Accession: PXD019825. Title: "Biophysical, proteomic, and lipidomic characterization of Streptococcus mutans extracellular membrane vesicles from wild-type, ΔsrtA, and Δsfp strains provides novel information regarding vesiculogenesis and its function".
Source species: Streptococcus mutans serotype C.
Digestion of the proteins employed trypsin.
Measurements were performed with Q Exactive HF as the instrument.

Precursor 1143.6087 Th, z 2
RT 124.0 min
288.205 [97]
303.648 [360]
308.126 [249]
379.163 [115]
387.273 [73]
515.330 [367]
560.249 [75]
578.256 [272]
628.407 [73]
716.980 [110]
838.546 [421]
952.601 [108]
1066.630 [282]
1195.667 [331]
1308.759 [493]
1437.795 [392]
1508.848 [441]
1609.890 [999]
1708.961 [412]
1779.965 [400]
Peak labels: y2 at 288.205, y3 at 387.273, y4 at 515.330, y5 at 628.407, y7 at 838.546, y8 at 952.601, y9 at 1066.630, y10 at 1195.667, y11 at 1308.759, y12 at 1437.795, y13 at 1508.848, y14 at 1609.890, y15 at 1708.961, y16 at 1779.965, b3 at 308.126, b4 at 379.163, b6 at 578.256, b6-H2O at 560.249
Match: SGYAQAVTAELENNPLIQVIR, 99%
PTMs: none
Formula: C100H164N28O33
Theoretical neutral mass: 2285.2016 Da
Error: +0.6 ppm
Share of listed intensity explained: 92%
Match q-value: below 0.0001
Species: Streptococcus mutans
Observed mass: 2285.203 Da